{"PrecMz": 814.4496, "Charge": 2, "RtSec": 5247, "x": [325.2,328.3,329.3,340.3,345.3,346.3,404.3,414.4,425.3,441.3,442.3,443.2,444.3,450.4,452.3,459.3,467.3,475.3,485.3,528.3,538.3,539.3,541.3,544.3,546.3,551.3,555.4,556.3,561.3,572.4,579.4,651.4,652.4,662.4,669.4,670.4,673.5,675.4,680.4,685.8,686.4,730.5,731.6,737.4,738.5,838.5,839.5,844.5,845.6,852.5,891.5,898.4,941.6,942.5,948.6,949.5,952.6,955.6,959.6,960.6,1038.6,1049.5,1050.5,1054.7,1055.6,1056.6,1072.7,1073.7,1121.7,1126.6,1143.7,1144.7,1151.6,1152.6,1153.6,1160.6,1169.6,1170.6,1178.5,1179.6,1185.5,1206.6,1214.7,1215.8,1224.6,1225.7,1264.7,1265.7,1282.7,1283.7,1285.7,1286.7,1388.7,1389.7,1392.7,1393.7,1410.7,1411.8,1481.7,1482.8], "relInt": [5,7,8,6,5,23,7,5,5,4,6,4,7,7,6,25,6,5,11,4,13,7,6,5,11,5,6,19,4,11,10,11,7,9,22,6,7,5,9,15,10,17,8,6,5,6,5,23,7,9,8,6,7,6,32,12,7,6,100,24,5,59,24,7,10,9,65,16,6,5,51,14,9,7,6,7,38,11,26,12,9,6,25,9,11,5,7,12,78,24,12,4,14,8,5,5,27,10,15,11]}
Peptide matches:
  ITQAAAIDNGTLIQAK: 90%
Elemental formula: C70H122N20O24
Monoisotopic mass: 1626.8941 Da
Precursor error: -5.8 ppm
Backbone bonds with an ion: 13 of 15
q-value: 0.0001
Taxon: Bdellovibrio bacteriovorus
Interpreted peaks: y3 (346.3) | y4 (459.3) | y5 (572.4) | y6 (673.5) | y7 (730.5) | y8 (844.5) | y9 (959.6) | y10 (1072.7) | y11 (1143.7) | y12 (1214.7) | y13 (1285.7) | b5 (485.3) | b6 (556.3) | b7 (669.4) | b9 (898.4) | b10 (955.6) | b11 (1056.6) | b12 (1169.6) | b13 (1282.7) | b14 (1410.7) | b15 (1481.7) | y3-H2O (328.3) | y3-NH3 (329.3) | y4-H2O (441.3) | y4-NH3 (442.3) | y5-NH3 (555.4) | y9-H2O (941.6) | y10-H2O (1054.7) | y11-NH3 (1126.6) | b3-H2O (325.2) | b5-H2O (467.3) | b6-H2O (538.3) | b7-H2O (651.4) | b11-H2O (1038.6) | b12-H2O (1151.6) | b13-H2O (1264.7) | b13-NH3 (1265.7) | b14-H2O (1392.7) | b14-NH3 (1393.7) | a6 (528.3) | b7 13C (670.4) | y7 13C (731.6) | y8 13C (845.6) | y9 13C (960.6) | y10 13C (1073.7) | y11 13C (1144.7) | b12 13C (1170.6) | y12 13C (1215.8) | b13 13C (1283.7) | y13 13C (1286.7) | b14 13C (1411.8) | b15 13C (1482.8)

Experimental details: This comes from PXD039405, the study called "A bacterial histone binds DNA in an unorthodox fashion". Digestion protease: trypsin. The peptide ions were fragmented by CID. Low-resolution MS/MS; allow 0.5 m/z on fragment masses.